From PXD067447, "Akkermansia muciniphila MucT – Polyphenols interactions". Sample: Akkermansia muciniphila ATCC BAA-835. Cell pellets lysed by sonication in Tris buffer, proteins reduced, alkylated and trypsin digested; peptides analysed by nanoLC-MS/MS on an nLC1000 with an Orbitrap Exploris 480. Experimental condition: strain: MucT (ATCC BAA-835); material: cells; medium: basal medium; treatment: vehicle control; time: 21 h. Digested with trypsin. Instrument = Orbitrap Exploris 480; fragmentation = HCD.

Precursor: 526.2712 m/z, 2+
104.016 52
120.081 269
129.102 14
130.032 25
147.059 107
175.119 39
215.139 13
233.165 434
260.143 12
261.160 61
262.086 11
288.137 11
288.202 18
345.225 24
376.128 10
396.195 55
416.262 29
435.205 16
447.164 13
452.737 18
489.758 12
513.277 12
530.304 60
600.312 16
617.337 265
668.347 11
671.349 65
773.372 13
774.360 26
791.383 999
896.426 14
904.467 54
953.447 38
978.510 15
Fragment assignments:
- 175.119: y1 +R
- 288.202: y2 +L
- 345.225: y3 +G
- 416.262: y4 +A
- 530.304: y5 +N
- 617.337: y6 +S
- 791.383: y7 +C[+71.0371]
- 396.195: y7 2+
- 904.467: y8 +I
- 452.737: y8 2+
- 261.160: b2 +FI
- 435.205: b3 +C[+71.0371]
- 513.277: y5-NH3
- 600.312: y6-NH3
- 773.372: y7-H2O
- 774.360: y7-NH3
- 233.165: a2
- 260.143: internal-IC[+71.0371]-CO
- 262.086: internal-C[+71.0371]S
- 288.137: internal-IC[+71.0371]
- 376.128: internal-C[+71.0371]SN
- 447.164: internal-C[+71.0371]SNA
- 120.081: immonium F
Call: FIC[+71.0371]SNAGLR (confidence 0.90)
Mass error: -0.2 ppm
Explained intensity: 87%
Cleavages seen: 8 of 8
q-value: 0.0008
Protein match: Type II and III secretion system protein (Amuc_1098, B2UR39)
Protein's organism: Akkermansia muciniphila
Neutral mass: 1050.528 Da
Order not shown by the fragments: none